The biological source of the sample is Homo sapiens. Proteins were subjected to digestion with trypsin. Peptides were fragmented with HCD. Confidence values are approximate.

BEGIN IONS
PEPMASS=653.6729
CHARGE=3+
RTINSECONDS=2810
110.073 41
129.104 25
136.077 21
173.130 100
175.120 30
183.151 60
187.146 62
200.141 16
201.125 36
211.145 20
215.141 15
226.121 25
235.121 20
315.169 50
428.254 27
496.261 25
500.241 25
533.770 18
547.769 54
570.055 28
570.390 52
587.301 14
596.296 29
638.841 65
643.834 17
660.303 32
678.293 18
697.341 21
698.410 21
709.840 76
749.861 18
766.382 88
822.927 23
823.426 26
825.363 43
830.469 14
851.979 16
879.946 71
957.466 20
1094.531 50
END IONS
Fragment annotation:
mz,ion
175.12,y1
660.30,y10++
709.84,y11++
766.38,y12++
822.93,y13++
879.95,y14++
201.13,b2
315.17,b3
428.25,b4
749.86,b13-NH3++
173.13,a2
110.07,H immonium
823.43,y13++ isotope
Match: SLNLLVSHFMEN(+0.98)ERIR, probability 90%
Molecular formula: C85H139N25O26S
Precursor error: -3.8 ppm
Protein match: Ephexin-1 (NGEF, Q8N5V2)
Position in protein: 291-306
Species: Homo sapiens
Stretches of unproven order: S1-L2, S7-I15